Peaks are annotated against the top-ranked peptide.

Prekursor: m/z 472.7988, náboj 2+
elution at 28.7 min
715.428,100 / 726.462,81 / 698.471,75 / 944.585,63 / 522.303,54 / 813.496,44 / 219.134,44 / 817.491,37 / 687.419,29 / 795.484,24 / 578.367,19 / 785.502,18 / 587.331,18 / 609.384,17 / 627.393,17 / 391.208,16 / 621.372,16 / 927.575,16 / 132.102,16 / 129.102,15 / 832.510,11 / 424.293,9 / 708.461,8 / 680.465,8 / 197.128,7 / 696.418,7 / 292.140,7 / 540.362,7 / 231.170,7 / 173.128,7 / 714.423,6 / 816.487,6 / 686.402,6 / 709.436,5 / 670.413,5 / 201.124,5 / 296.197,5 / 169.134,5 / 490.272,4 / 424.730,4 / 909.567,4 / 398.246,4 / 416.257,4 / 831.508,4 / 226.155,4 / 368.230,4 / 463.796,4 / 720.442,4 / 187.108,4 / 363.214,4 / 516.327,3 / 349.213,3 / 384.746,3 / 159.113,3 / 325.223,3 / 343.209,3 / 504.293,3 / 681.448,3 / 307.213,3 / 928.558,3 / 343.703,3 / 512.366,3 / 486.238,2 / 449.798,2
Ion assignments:
* 726.462 = b7
* 698.471 = a7
* 944.585 = precursor
* 813.496 = b8
* 219.134 = y2
* 795.484 = b8-H2O
* 785.502 = a8
* 609.384 = b6-H2O
* 627.393 = b6
* 132.102 = y1
* 540.362 = b5
* 816.487 = y8
* 709.436 = b7-NH3
* 201.124 = y2-H2O
* 398.246 = b8-H2O²⁺
* 463.796 = precursor-H2O²⁺
* 512.366 = a5
Peptide matches:
#1 KVRGVSVSL | 0.99
Precursor error: +1.7 ppm | Share of listed intensity explained: 47% | Bonds covered: 5 of 8 | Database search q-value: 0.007 | Species: Homo sapiens | Precursor neutral mass: 943.583 Da | Residues whose order the peaks leave open: V2-V5
Probable co-eluting peptide: KPVVPGHVL, charge 2, m/z 473.30; its peaks: b2 226.155, y2 231.170, b3 325.223, y3 368.230, b4 424.293, y5 522.303, b6 578.367, y6 621.372, b7 715.428, y7 720.442, y8 817.491

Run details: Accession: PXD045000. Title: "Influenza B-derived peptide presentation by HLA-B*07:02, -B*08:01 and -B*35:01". The sample comes from Homo sapiens. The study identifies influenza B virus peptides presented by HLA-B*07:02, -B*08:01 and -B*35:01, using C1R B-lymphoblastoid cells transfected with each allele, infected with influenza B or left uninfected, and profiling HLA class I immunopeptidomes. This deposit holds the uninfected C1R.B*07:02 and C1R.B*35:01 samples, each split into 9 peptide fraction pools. Sample conditions: strain: C1R.B*07:02; material: B-lymphoblastoid cells; genotype: transfected with HLA-B*07:02; treatment: uninfected; extract: HLA class I peptides immunopurified with W6/32 antibody; fraction: pool 5. The peptides were measured without protease digestion. The instrument was Q Exactive.